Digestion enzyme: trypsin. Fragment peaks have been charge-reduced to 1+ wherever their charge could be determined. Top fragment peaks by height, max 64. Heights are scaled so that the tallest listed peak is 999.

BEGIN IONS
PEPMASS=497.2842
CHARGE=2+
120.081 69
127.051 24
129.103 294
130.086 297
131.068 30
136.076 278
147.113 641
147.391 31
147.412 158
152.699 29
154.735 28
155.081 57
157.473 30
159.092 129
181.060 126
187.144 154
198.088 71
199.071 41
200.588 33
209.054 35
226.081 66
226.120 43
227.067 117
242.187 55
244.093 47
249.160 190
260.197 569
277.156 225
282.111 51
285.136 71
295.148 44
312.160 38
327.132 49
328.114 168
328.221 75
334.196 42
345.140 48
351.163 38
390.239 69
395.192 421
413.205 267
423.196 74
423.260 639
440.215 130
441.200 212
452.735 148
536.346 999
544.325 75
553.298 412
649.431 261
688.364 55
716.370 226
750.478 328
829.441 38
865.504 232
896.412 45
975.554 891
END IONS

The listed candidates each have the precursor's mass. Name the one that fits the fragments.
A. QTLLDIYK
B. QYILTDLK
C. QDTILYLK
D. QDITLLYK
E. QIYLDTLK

QDTILYLK, listed as C.

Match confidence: firm
Ion assignments: 129.103 = y1-H2O, 130.086 = y1-NH3, 136.076 = Imm-Y, 147.113 = y1, 226.081 = b2-H2O, 227.067 = b2-NH3, 242.187 = y2-H2O, 244.093 = b2, 249.160 = internal LY-CO, 260.197 = y2, 277.156 = internal LY, 327.132 = b3-H2O, 328.114 = b3-NH3, 328.221 = internal TIL, 345.140 = b3, 390.239 = internal ILY, 423.260 = y3, 440.215 = b4-H2O, 441.200 = b4-NH3, 536.346 = y4, 553.298 = b5-H2O, 649.431 = y5, 716.370 = b6-H2O, 750.478 = y6, 829.441 = b7-H2O, 865.504 = y7